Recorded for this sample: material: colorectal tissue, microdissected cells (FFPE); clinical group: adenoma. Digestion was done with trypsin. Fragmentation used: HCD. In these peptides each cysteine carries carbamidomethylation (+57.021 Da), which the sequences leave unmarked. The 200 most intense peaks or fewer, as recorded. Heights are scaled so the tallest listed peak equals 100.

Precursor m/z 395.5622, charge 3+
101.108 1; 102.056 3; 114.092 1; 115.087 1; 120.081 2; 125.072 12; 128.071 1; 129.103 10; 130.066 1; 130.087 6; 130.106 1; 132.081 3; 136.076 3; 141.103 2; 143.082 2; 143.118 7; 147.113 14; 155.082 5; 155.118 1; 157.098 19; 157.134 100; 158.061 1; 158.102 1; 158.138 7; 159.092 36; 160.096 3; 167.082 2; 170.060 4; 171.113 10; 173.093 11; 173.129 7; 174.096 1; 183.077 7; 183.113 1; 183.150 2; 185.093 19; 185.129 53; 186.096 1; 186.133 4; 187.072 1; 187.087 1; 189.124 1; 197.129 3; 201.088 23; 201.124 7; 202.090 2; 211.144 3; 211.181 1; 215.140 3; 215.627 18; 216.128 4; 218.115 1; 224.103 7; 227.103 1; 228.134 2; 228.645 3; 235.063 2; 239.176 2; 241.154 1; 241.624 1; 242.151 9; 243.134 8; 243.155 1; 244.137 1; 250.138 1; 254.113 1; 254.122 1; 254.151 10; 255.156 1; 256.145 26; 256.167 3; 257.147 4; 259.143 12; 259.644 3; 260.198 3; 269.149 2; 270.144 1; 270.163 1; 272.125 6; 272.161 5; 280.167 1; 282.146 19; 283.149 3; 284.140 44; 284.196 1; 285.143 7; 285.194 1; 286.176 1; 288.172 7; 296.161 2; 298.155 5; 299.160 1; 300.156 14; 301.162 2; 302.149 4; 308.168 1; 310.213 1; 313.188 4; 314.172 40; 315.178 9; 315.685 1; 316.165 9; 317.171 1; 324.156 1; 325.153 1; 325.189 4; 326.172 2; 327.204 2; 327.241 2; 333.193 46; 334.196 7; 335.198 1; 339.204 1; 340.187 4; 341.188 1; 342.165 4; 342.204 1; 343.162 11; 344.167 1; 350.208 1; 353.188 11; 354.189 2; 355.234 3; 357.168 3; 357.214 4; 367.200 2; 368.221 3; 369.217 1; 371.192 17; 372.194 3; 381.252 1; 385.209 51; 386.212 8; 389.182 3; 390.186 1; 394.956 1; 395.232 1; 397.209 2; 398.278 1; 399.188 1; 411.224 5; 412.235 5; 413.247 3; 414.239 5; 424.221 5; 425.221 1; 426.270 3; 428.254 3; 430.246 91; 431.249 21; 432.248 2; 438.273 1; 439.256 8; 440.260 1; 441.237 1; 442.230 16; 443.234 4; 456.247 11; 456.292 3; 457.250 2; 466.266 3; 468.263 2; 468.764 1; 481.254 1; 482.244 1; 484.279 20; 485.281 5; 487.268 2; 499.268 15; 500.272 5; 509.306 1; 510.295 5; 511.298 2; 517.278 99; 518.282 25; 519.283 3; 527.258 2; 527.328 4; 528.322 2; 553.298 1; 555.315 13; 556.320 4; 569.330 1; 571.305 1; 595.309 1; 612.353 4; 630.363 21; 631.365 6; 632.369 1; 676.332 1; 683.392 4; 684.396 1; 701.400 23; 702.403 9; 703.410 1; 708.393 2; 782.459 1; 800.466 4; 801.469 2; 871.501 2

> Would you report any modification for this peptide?
No modifications to list.

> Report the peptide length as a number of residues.
Residue count: 11.

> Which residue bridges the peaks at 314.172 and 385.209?
Observed difference: 71.037. Matching residue: alanine (A). Residue mass: 71.037.

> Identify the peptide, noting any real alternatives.
1. AIEAVAISPWK (very high)

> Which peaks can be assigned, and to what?
y1: 147.113
y2: 333.193
y3: 430.246
y3 2+: 215.627
y4: 517.278
y4 2+: 259.143
y5: 630.363
y5 2+: 315.685
y6: 701.400
y7: 800.466
y8: 871.501
b2: 185.129
b3: 314.172
b4: 385.209
b5: 484.279
b6: 555.315
y1-H2O: 129.103
y1-NH3: 130.087
y2-NH3: 316.165
y3-H2O: 412.235
y4-H2O: 499.268
y4-H2O 2+: 250.138
y5-H2O: 612.353
y6-H2O: 683.392
y7-H2O: 782.459
b3-H2O: 296.161
b4-H2O: 367.200
b5-H2O: 466.266
a2: 157.134
a3: 286.176
a4: 357.214
internal AV-CO: 143.118
internal SP-CO: 157.098
internal SP-H2O: 167.082
internal AV: 171.113
internal EA-CO: 173.093
internal IS-CO: 173.129
internal EA-H2O: 183.077
internal IS-H2O: 183.113
internal SP: 185.093
internal EA: 201.088
internal IS: 201.124
internal IE-CO: 215.140
internal AVA: 242.151
internal IE: 243.134
internal AIS-H2O: 254.151
internal PW-CO: 256.145
internal AIS: 272.161
internal EAV-H2O: 282.146
internal PW: 284.140
internal VAI: 284.196
internal EAV: 300.156
internal AVAI: 355.234
internal AISP: 369.217
internal EAVA: 371.192
Imm-K: 101.108
Imm-E: 102.056
Imm-W: 159.092
y1-H2O isotope: 130.106
internal SP-CO isotope: 158.102
a2 isotope: 158.138
Imm-W isotope: 160.096
internal EA-CO isotope: 174.096
internal SP isotope: 186.096
b2 isotope: 186.133
internal EA isotope: 202.090
y3 2+ isotope: 216.128
internal AVA isotope: 243.155
internal IE isotope: 244.137
internal AIS-H2O isotope: 255.156
internal PW-CO isotope: 257.147
y4 2+ isotope: 259.644
internal EAV-H2O isotope: 283.149
internal PW isotope: 285.143
internal EAV isotope: 301.162
b3 isotope: 315.178
y2-NH3 isotope: 317.171
y2 isotope: 334.196
y2 2nd isotope: 335.198
internal EAVA isotope: 372.194
b4 isotope: 386.212
y3 isotope: 431.249
b5 isotope: 485.281
y4-H2O isotope: 500.272
y4 isotope: 518.282
y4 2nd isotope: 519.283
b6 isotope: 556.320
y5 isotope: 631.365
y5 2nd isotope: 632.369
y6-H2O isotope: 684.396
y6 isotope: 702.403
y6 2nd isotope: 703.410
y7 isotope: 801.469